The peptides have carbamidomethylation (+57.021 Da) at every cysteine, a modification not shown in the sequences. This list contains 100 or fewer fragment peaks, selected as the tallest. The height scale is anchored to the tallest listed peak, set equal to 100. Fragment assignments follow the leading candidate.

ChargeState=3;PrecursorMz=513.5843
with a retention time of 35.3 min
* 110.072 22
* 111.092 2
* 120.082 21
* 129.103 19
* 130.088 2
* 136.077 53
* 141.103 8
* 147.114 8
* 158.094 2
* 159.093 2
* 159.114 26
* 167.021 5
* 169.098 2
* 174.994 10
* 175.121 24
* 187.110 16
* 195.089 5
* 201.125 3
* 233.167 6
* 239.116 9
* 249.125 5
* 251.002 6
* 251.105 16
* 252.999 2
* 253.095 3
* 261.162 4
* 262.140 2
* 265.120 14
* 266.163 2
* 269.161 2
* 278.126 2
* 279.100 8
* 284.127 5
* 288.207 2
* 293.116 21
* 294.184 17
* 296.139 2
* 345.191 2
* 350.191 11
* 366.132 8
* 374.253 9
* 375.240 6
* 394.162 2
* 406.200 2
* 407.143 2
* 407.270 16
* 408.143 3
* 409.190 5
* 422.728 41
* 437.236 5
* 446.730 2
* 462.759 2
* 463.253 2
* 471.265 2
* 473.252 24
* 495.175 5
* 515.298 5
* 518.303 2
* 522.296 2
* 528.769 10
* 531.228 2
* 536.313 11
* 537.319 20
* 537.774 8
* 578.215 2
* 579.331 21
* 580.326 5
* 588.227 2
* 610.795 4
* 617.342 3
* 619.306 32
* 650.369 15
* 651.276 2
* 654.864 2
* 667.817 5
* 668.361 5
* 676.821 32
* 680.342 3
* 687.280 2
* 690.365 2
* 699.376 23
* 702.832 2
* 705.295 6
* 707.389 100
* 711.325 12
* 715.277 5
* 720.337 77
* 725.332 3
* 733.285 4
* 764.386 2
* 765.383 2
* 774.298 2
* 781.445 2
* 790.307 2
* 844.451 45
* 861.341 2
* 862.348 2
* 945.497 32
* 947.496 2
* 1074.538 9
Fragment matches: y7 707.389; y13++ 720.337; immonium Y 136.077; y8 844.451; y8++ 422.728; y11++ 619.306; y12++ 676.821; y9 945.497; a2 159.114; y9++ 473.252; y1 175.121; immonium H 110.072; YE internal 293.116; y5 579.331; immonium F 120.082; b2 187.110; DY-CO internal 251.105; y6 650.369; YE-CO internal 265.120; y13-H2O++ 711.325; y10-H2O++ 528.769; TH internal 239.116; y10 1074.538; DY internal 279.100; y10++ 537.774; SDY internal 366.132; y3 375.240; HG internal 195.089; SDYE internal 495.175; y12-H2O++ 667.817; b3-H2O 284.127; y11-NH3++ 610.795; SI internal 201.125; DYE internal 408.143; y1-NH3 158.094; b2-H2O 169.098; THG-H2O internal 278.126; y2 288.207; y7-NH3 690.365; y7-H2O++ 345.191; THG internal 296.139; YETH internal 531.228; YET internal 394.162
Best match: VSDYETHGAGFSIR
Match confidence: confident, 99%
Other contenders: n/a
Formula: C67H99N19O23
Matched intensity: 72%

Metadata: The sample derives from Homo sapiens. Fragmentation was carried out by HCD.